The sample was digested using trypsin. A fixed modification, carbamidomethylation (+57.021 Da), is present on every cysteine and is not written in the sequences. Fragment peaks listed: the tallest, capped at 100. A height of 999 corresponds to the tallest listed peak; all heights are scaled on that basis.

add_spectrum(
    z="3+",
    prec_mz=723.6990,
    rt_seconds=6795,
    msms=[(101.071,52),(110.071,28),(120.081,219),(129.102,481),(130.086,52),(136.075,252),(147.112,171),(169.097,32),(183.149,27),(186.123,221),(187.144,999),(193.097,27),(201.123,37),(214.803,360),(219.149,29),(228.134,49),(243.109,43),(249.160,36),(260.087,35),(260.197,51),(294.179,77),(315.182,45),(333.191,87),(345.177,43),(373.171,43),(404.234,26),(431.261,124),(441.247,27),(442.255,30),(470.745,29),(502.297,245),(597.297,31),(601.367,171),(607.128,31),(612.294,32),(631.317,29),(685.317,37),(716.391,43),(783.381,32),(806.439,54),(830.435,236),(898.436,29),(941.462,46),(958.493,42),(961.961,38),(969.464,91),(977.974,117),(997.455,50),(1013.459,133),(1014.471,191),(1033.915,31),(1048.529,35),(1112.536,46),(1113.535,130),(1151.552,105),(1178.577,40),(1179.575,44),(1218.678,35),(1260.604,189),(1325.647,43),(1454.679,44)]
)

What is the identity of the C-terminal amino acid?
K, lysine.

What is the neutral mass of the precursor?
First m/z − 1.00728, then × 3: 2168.075 Da.

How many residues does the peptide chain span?
20 residues in total.

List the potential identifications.
TLSDGLKEFGYQNDVAGNIK
Assignment confidence: high, 99%
Other contenders: -

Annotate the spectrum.
101.07	imm(Q)
120.08	imm(F)
129.10	y1-H2O
130.09	y1-NH3
136.08	imm(Y)
147.11	y1
187.14	a2
201.12	internal-LS
228.13	internal-NI
243.11	internal-QN
260.09	internal-SDG
260.20	y2
373.17	internal-LSDG
431.26	y4
470.75	y9-H2O++
502.30	y5
597.30	b11-H2O++
601.37	y6
716.39	y7
783.38	y14-NH3++
830.44	y8
941.46	y9-NH3
958.49	y9
969.46	y18-NH3++
977.97	y18++
1048.53	b10
1178.58	y11
1179.58	y11 isotope
1325.65	y12
1454.68	y13

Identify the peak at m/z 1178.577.
m/z 1178.577: y11, the last 11 residues (GYQNDVAGNIK), charge 1+.

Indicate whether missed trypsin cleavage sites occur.
1 left uncut: after K7.